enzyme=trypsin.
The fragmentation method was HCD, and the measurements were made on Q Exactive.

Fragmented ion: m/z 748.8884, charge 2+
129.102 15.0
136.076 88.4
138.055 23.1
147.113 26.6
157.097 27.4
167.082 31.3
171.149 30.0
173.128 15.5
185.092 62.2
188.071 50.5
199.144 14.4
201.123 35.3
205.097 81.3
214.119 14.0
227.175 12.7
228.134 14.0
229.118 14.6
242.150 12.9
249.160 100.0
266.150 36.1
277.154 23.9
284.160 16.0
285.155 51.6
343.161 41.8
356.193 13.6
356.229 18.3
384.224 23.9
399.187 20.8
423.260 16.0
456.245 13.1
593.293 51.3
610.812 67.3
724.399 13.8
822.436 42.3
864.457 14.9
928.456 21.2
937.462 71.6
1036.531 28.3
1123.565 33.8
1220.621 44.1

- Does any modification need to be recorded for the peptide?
  Yes, record deamidation on N6.

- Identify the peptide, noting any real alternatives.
  YLPSVN(deam)AQAEYLK
How sure: 0.98
Competing matches: none

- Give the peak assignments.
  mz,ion
249.16,a2
136.08,immonium Y
937.46,y8
610.81,y11++
185.09,internal PS
1220.62,y11
822.44,y7
266.15,internal PSV-H2O
1123.57,y10
167.08,internal PS-H2O
1036.53,y9
157.10,internal PS-CO
147.11,y1
277.15,b2
399.19,internal PSVN(deam)
284.16,internal PSV
423.26,y3
129.10,y1-H2O
356.19,b3-H2O

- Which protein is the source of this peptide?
  Peptidoglycan-associated lipoprotein (pal, P26493), residues 83 to 95.

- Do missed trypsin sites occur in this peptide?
  It has none.

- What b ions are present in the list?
  b2.